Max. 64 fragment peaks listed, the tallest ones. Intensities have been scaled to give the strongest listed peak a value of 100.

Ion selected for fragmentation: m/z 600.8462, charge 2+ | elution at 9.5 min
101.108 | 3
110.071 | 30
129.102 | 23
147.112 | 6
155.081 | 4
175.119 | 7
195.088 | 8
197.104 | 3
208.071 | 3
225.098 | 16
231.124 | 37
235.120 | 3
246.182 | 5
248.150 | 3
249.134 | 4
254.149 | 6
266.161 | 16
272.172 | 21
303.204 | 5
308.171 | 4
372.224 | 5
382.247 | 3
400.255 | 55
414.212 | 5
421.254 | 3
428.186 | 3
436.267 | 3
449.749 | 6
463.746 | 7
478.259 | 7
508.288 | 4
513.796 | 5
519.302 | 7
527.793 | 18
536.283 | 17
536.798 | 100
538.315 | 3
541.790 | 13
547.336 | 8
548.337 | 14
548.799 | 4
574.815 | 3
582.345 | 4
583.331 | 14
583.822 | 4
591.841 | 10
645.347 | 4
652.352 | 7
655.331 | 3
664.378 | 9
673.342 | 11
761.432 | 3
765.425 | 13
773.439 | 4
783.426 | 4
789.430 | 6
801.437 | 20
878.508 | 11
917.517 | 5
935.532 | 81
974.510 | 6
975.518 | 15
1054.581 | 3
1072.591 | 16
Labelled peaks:
- y1, 147.112
- y2, 246.182
- y3, 303.204
- y4, 400.255
- y7, 765.425
- y8, 878.508
- y9, 935.532
- y10, 1072.591
- y10^2+, 536.798
- b2, 266.161
- b4, 436.267
- b6, 664.378
- b7, 801.437
- b8^2+, 449.749
- b9^2+, 478.259
- b10, 1054.581
- b10^2+, 527.793
- y1-H2O, 129.102
- y4-H2O, 382.247
- y9-H2O, 917.517
- b2-H2O, 248.150
- b2-NH3, 249.134
- b7-H2O, 783.426
- a1, 101.108
- a7, 773.439
- precursor-H2O^2+, 591.841
- internal PG, 155.081
- internal HG, 195.088
- internal HP, 235.120
- internal PGV, 254.149
- internal HGL, 308.171
- internal HGLL, 421.254
- imm(H), 110.071
Best match: KHGLLDHPGVK - 99%
Mods: none | Precursor error: +0.3 ppm | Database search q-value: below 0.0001 | Species: Akkermansia muciniphila | Order not fixed by the main ion series: L5-D6

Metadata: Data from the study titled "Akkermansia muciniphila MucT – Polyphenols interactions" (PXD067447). The sample analysed here came from Akkermansia muciniphila ATCC BAA-835. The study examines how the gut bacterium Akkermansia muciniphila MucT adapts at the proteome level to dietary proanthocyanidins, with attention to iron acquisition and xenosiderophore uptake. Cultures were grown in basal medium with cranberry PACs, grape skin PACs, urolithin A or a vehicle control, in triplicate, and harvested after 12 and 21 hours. The sample: strain: MucT (ATCC BAA-835); material: cells; medium: basal medium; treatment: vehicle control; time: 12 h. Proteins were digested with trypsin. Recorded with HCD fragmentation (instrument: Orbitrap Exploris 480).